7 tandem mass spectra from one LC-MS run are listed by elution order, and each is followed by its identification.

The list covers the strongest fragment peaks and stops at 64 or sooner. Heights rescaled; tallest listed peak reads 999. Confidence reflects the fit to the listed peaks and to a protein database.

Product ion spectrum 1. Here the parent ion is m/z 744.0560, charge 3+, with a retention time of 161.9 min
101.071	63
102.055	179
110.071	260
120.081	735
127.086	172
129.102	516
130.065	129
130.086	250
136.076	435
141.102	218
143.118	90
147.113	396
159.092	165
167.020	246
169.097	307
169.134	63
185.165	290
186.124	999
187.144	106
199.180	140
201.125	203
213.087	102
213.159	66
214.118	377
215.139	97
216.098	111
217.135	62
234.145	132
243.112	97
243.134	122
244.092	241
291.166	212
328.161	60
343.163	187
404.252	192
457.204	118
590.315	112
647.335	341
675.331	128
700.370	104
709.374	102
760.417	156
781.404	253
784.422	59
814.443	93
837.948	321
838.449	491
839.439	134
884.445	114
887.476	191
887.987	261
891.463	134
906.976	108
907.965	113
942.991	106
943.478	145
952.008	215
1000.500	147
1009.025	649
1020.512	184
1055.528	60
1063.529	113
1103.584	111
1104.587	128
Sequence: NVNEVISNRAIEMLGGELGSK 0.99
Fragment matches:
101.071	63	unassigned
102.055	179	imm(E)
110.071	260	unassigned
120.081	735	unassigned
127.086	172	unassigned
129.102	516	y1-H2O
130.065	129	unassigned
130.086	250	y1-NH3
136.076	435	unassigned
141.102	218	unassigned
143.118	90	unassigned
147.113	396	y1
159.092	165	unassigned
167.020	246	unassigned
169.097	307	unassigned
169.134	63	unassigned
185.165	290	int(VI-CO)
186.124	999	a2
187.144	106	unassigned
199.180	140	unassigned
201.125	203	int(IS)
213.087	102	unassigned
213.159	66	int(VI)
214.118	377	b2
215.139	97	int(IE-CO)
216.098	111	int(NE-CO)
217.135	62	unassigned
234.145	132	y2
243.112	97	unassigned
243.134	122	int(IE)
244.092	241	int(NE)
291.166	212	y3
328.161	60	b3
343.163	187	int(VNE)
404.252	192	y4
457.204	118	b4
590.315	112	y6
647.335	341	y7
675.331	128	unassigned
700.370	104	unassigned
709.374	102	unassigned
760.417	156	y8
781.404	253	y15 2+
784.422	59	unassigned
814.443	93	unassigned
837.948	321	y16 2+
838.449	491	y16 2+ isotope
839.439	134	unassigned
884.445	114	unassigned
887.476	191	y17 2+
887.987	261	unassigned
891.463	134	y9
906.976	108	unassigned
907.965	113	unassigned
942.991	106	y18-H2O 2+
943.478	145	y18-NH3 2+
952.008	215	y18 2+
1000.500	147	y19-NH3 2+
1009.025	649	y19 2+
1020.512	184	y10
1055.528	60	unassigned
1063.529	113	unassigned
1103.584	111	unassigned
1104.587	128	unassigned

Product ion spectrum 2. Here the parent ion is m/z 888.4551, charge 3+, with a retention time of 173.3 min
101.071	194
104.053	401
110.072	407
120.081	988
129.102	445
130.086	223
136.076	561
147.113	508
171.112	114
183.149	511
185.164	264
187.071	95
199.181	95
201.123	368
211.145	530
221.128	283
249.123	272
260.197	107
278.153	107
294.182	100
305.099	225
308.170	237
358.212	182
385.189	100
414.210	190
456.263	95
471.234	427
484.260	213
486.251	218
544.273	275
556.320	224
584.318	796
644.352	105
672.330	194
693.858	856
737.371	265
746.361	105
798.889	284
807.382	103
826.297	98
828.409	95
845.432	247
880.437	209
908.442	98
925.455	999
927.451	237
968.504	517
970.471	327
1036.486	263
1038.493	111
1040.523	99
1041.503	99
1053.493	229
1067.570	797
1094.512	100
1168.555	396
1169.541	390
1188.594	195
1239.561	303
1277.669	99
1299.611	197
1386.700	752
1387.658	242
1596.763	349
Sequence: IYHGIPMVGVPLFADQPDNIAHMK 0.99
Fragment matches:
101.071	194	imm(Q)
104.053	401	imm(M)
110.072	407	imm(H)
120.081	988	imm(F)
129.102	445	y1-H2O
130.086	223	y1-NH3
136.076	561	imm(Y)
147.113	508	y1
171.112	114	int(GI)
183.149	511	int(IP-CO)
185.164	264	unassigned
187.071	95	int(AD)
199.181	95	unassigned
201.123	368	unassigned
211.145	530	int(IP)
221.128	283	unassigned
249.123	272	unassigned
260.197	107	unassigned
278.153	107	y2
294.182	100	unassigned
305.099	225	unassigned
308.170	237	int(HGI)
358.212	182	int(PLF)
385.189	100	int(PMVG)
414.210	190	b3
456.263	95	unassigned
471.234	427	b4
484.260	213	int(PMVGV)
486.251	218	y4
544.273	275	int(PLFAD)
556.320	224	a5
584.318	796	b5
644.352	105	unassigned
672.330	194	int(PLFADQ)
693.858	856	unassigned
737.371	265	unassigned
746.361	105	unassigned
798.889	284	y14 2+
807.382	103	unassigned
826.297	98	unassigned
828.409	95	y7
845.432	247	unassigned
880.437	209	unassigned
908.442	98	y8-NH3
925.455	999	y8
927.451	237	unassigned
968.504	517	b9
970.471	327	unassigned
1036.486	263	y9-NH3
1038.493	111	unassigned
1040.523	99	y19 2+
1041.503	99	unassigned
1053.493	229	unassigned
1067.570	797	b10
1094.512	100	unassigned
1168.555	396	y10
1169.541	390	unassigned
1188.594	195	unassigned
1239.561	303	y11
1277.669	99	unassigned
1299.611	197	unassigned
1386.700	752	unassigned
1387.658	242	unassigned
1596.763	349	y14

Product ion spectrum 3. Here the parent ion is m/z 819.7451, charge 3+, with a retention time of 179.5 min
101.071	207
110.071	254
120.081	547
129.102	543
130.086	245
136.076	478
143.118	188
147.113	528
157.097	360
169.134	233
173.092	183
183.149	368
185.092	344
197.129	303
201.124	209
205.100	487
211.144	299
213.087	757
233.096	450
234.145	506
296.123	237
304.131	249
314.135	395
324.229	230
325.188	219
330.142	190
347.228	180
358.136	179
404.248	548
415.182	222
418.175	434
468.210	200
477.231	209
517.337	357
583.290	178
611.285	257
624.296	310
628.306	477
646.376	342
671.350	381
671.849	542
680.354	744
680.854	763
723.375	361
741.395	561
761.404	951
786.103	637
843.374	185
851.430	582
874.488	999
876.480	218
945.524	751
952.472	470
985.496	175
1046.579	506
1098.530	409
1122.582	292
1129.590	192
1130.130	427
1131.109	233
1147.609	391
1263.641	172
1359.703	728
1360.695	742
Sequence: TMANPIIGN[Deamidated]GGAPDTTALDELGLSK 0.99
Fragment matches:
101.071	207	unassigned
110.071	254	unassigned
120.081	547	unassigned
129.102	543	y1-H2O
130.086	245	y1-NH3
136.076	478	unassigned
143.118	188	unassigned
147.113	528	y1
157.097	360	unassigned
169.134	233	unassigned
173.092	183	int(TA)
183.149	368	int(PI-CO)
185.092	344	int(PD-CO)
197.129	303	unassigned
201.124	209	int(LS)
205.100	487	a2
211.144	299	int(PI)
213.087	757	int(PD)
233.096	450	b2
234.145	506	y2
296.123	237	int(PDT-H2O)
304.131	249	b3
314.135	395	int(PDT)
324.229	230	int(PII)
325.188	219	int(NPI)
330.142	190	unassigned
347.228	180	y3
358.136	179	unassigned
404.248	548	y4
415.182	222	int(PDTT)
418.175	434	b4
468.210	200	unassigned
477.231	209	unassigned
517.337	357	y5
583.290	178	unassigned
611.285	257	b6-NH3
624.296	310	unassigned
628.306	477	b6
646.376	342	y6
671.350	381	y13-H2O 2+
671.849	542	y13-H2O 2+ isotope
680.354	744	y13 2+
680.854	763	y13 2+ isotope
723.375	361	unassigned
741.395	561	b7
761.404	951	y7
786.103	637	unassigned
843.374	185	unassigned
851.430	582	unassigned
874.488	999	y8
876.480	218	unassigned
945.524	751	y9
952.472	470	unassigned
985.496	175	unassigned
1046.579	506	y10
1098.530	409	b12
1122.582	292	unassigned
1129.590	192	unassigned
1130.130	427	unassigned
1131.109	233	unassigned
1147.609	391	y11
1263.641	172	unassigned
1359.703	728	y13
1360.695	742	y13 isotope

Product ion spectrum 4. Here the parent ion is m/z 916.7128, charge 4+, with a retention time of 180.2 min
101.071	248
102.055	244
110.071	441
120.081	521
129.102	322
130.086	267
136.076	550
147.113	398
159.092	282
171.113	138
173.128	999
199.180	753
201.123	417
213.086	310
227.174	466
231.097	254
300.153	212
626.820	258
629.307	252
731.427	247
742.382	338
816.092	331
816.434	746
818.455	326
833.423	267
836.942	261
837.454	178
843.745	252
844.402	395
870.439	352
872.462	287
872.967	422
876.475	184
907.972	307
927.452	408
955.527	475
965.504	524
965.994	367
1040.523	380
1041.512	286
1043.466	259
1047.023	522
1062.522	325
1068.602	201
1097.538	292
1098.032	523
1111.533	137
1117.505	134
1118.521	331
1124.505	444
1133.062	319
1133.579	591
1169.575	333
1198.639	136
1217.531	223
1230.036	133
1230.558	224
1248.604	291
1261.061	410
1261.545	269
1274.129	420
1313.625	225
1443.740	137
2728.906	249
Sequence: LGHGTYLQGLETEATYDAATQEFVIHSPTLTATK 0.99
Fragment matches:
101.071	248	imm(Q)
102.055	244	imm(E)
110.071	441	imm(H)
120.081	521	imm(F)
129.102	322	y1-H2O
130.086	267	y1-NH3
136.076	550	imm(Y)
147.113	398	y1
159.092	282	unassigned
171.113	138	b2
173.128	999	unassigned
199.180	753	unassigned
201.123	417	unassigned
213.086	310	unassigned
227.174	466	unassigned
231.097	254	unassigned
300.153	212	int(GLE)
626.820	258	b12-H2O 2+
629.307	252	b6
731.427	247	y7
742.382	338	b7
816.092	331	unassigned
816.434	746	unassigned
818.455	326	y8
833.423	267	unassigned
836.942	261	y15 2+
837.454	178	unassigned
843.745	252	unassigned
844.402	395	unassigned
870.439	352	b8
872.462	287	y16 2+
872.967	422	y16 2+ isotope
876.475	184	unassigned
907.972	307	y17 2+
927.452	408	b9
955.527	475	y9
965.504	524	y18 2+
965.994	367	unassigned
1040.523	380	unassigned
1041.512	286	unassigned
1043.466	259	unassigned
1047.023	522	y19 2+
1062.522	325	unassigned
1068.602	201	y10
1097.538	292	y20 2+
1098.032	523	y20 2+ isotope
1111.533	137	unassigned
1117.505	134	unassigned
1118.521	331	unassigned
1124.505	444	unassigned
1133.062	319	y21 2+
1133.579	591	unassigned
1169.575	333	b11
1198.639	136	unassigned
1217.531	223	unassigned
1230.036	133	unassigned
1230.558	224	unassigned
1248.604	291	unassigned
1261.061	410	unassigned
1261.545	269	unassigned
1274.129	420	unassigned
1313.625	225	unassigned
1443.740	137	unassigned
2728.906	249	unassigned

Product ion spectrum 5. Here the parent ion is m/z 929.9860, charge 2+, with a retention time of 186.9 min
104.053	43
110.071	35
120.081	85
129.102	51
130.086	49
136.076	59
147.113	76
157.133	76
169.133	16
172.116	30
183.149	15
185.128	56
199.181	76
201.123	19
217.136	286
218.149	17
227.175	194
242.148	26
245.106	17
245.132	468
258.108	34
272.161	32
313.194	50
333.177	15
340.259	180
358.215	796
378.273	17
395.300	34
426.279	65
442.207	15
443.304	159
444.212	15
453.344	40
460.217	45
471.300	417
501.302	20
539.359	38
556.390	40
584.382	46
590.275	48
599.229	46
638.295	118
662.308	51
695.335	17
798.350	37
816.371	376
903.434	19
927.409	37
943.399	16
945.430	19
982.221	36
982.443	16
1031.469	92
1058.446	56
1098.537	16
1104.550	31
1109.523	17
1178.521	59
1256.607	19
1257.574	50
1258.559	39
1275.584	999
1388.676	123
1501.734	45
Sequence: MILLLPFSQPEEQDAK 0.99
Fragment matches:
104.053	43	imm(M)
110.071	35	unassigned
120.081	85	imm(F)
129.102	51	y1-H2O
130.086	49	y1-NH3
136.076	59	unassigned
147.113	76	y1
157.133	76	unassigned
169.133	16	unassigned
172.116	30	unassigned
183.149	15	unassigned
185.128	56	unassigned
199.181	76	int(IL-CO)
201.123	19	y2-NH3
217.136	286	a2
218.149	17	y2
227.175	194	int(IL)
242.148	26	unassigned
245.106	17	unassigned
245.132	468	b2
258.108	34	int(EQ)
272.161	32	unassigned
313.194	50	unassigned
333.177	15	y3
340.259	180	int(ILL)
358.215	796	b3
378.273	17	unassigned
395.300	34	unassigned
426.279	65	unassigned
442.207	15	unassigned
443.304	159	a4
444.212	15	y4-NH3
453.344	40	int(ILLL)
460.217	45	int(PFSQ)
471.300	417	b4
501.302	20	unassigned
539.359	38	unassigned
556.390	40	a5
584.382	46	b5
590.275	48	y5
599.229	46	int(PEEQD)
638.295	118	y11 2+
662.308	51	unassigned
695.335	17	unassigned
798.350	37	unassigned
816.371	376	y7
903.434	19	unassigned
927.409	37	y8-NH3
943.399	16	unassigned
945.430	19	unassigned
982.221	36	unassigned
982.443	16	unassigned
1031.469	92	y9
1058.446	56	unassigned
1098.537	16	unassigned
1104.550	31	unassigned
1109.523	17	unassigned
1178.521	59	y10
1256.607	19	unassigned
1257.574	50	y11-H2O
1258.559	39	y11-NH3
1275.584	999	y11
1388.676	123	y12
1501.734	45	unassigned

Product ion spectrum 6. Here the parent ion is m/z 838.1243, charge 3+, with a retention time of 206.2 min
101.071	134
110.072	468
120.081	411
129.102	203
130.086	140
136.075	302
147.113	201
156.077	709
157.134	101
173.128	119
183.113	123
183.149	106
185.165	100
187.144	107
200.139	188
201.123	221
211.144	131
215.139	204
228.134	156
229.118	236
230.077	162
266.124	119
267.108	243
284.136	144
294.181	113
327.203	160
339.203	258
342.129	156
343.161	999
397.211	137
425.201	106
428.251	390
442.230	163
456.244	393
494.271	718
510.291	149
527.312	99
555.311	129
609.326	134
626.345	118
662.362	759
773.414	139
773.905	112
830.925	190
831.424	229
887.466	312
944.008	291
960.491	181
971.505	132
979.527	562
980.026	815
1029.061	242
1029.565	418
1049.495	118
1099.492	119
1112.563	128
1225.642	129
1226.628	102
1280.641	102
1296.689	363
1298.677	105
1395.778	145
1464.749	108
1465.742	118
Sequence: LDNLVAILDINRLGQSDPAPLQH 0.99
Fragment matches:
101.071	134	imm(Q)
110.072	468	imm(H)
120.081	411	unassigned
129.102	203	unassigned
130.086	140	unassigned
136.075	302	unassigned
147.113	201	unassigned
156.077	709	y1
157.134	101	unassigned
173.128	119	unassigned
183.113	123	unassigned
183.149	106	int(PL-CO)
185.165	100	unassigned
187.144	107	unassigned
200.139	188	int(NL-CO)
201.123	221	a2
211.144	131	int(PL)
215.139	204	unassigned
228.134	156	int(NL)
229.118	236	b2
230.077	162	int(DN)
266.124	119	y2-H2O
267.108	243	y2-NH3
284.136	144	y2
294.181	113	unassigned
327.203	160	int(NLV)
339.203	258	int(PLQ)
342.129	156	unassigned
343.161	999	b3
397.211	137	unassigned
425.201	106	unassigned
428.251	390	a4
442.230	163	int(DNLV)
456.244	393	b4
494.271	718	y4
510.291	149	unassigned
527.312	99	unassigned
555.311	129	b5
609.326	134	b6-NH3
626.345	118	b6
662.362	759	y6
773.414	139	y14 2+
773.905	112	unassigned
830.925	190	y15 2+
831.424	229	y15 2+ isotope
887.466	312	y16 2+
944.008	291	y17 2+
960.491	181	unassigned
971.505	132	unassigned
979.527	562	y18 2+
980.026	815	y18 2+ isotope
1029.061	242	y19 2+
1029.565	418	y19 2+ isotope
1049.495	118	y10
1099.492	119	unassigned
1112.563	128	unassigned
1225.642	129	unassigned
1226.628	102	unassigned
1280.641	102	unassigned
1296.689	363	unassigned
1298.677	105	unassigned
1395.778	145	unassigned
1464.749	108	unassigned
1465.742	118	unassigned

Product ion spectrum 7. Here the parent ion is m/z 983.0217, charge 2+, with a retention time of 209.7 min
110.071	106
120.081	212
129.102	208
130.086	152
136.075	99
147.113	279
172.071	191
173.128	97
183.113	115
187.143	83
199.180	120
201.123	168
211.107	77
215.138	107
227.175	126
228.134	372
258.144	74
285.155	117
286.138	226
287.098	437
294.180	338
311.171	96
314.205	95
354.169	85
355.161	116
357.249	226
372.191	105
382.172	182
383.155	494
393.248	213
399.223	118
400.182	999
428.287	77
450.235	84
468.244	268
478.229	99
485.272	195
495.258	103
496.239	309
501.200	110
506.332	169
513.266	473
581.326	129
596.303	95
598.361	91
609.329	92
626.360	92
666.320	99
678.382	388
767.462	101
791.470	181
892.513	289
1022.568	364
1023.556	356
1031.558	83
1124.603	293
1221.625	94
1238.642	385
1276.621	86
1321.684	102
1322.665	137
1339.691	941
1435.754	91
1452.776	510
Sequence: LNGDIITNTMTLGDIVFK 0.98
Fragment matches:
110.071	106	unassigned
120.081	212	imm(F)
129.102	208	y1-H2O
130.086	152	y1-NH3
136.075	99	unassigned
147.113	279	y1
172.071	191	int(NG)
173.128	97	unassigned
183.113	115	unassigned
187.143	83	int(IT-CO)
199.180	120	int(II-CO)
201.123	168	unassigned
211.107	77	b2-NH3
215.138	107	int(IT)
227.175	126	int(II)
228.134	372	b2
258.144	74	unassigned
285.155	117	b3
286.138	226	int(GDI)
287.098	437	int(NGD)
294.180	338	y2
311.171	96	unassigned
314.205	95	unassigned
354.169	85	unassigned
355.161	116	unassigned
357.249	226	unassigned
372.191	105	a4
382.172	182	b4-H2O
383.155	494	b4-NH3
393.248	213	y3
399.223	118	int(GDII)
400.182	999	b4
428.287	77	unassigned
450.235	84	unassigned
468.244	268	unassigned
478.229	99	unassigned
485.272	195	a5
495.258	103	b5-H2O
496.239	309	b5-NH3
501.200	110	unassigned
506.332	169	y4
513.266	473	b5
581.326	129	unassigned
596.303	95	unassigned
598.361	91	unassigned
609.329	92	b6-NH3
626.360	92	unassigned
666.320	99	unassigned
678.382	388	y6
767.462	101	unassigned
791.470	181	y7
892.513	289	y8
1022.568	364	unassigned
1023.556	356	y9
1031.558	83	unassigned
1124.603	293	y10
1221.625	94	y11-NH3
1238.642	385	y11
1276.621	86	unassigned
1321.684	102	y12-H2O
1322.665	137	y12-NH3
1339.691	941	y12
1435.754	91	y13-NH3
1452.776	510	y13

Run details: The sample originates from Homo sapiens. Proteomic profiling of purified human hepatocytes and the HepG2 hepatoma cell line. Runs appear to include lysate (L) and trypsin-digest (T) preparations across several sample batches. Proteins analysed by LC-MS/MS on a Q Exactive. Sample details: method: Q Exactive, LC-MS/MS. Precursor fragmentation: HCD.